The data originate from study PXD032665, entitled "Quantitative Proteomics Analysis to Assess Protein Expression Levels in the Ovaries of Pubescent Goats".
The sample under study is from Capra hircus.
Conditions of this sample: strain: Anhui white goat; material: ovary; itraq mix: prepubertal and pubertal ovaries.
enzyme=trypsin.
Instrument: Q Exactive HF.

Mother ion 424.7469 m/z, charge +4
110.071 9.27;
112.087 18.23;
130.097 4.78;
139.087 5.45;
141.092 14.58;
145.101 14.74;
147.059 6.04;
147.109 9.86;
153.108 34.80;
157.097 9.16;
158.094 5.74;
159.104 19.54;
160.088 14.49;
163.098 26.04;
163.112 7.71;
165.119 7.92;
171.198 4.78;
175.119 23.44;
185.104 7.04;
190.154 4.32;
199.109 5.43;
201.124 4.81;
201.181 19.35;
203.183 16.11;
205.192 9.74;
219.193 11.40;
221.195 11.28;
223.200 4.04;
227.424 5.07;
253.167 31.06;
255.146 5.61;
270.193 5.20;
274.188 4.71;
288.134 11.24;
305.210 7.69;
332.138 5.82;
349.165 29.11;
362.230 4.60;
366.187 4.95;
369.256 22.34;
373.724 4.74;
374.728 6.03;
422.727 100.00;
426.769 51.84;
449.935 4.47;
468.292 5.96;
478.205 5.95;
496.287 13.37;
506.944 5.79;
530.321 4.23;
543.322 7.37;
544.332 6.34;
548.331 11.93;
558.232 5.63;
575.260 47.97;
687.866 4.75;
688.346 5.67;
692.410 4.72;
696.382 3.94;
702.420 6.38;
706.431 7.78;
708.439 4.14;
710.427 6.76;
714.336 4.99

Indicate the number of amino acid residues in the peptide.
Number of residues: 8.

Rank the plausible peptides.
(+304.21)-K(+304.21)DIRPEC(+71.04)R - 90%

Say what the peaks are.
ion	m/z
y_1	175.119
y_2	349.165
y_3	478.205
y_4	575.260
y_4++	288.134
y_5++	366.187
y_6++	422.727
b_1++	369.256
b_2++	426.769
y_1-NH3	158.094
y_2-NH3	332.138
y_4-NH3	558.232
y_5-NH3	714.336
IRPE internal	496.287
imm. R-NH3	112.087
cleaved tag	305.210

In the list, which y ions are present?
y1, y2, y3, y4, y5 and y6.

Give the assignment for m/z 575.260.
You are looking at y_4 at m/z 575.260, which corresponds to the last 4 residues (PECR), charge 1+.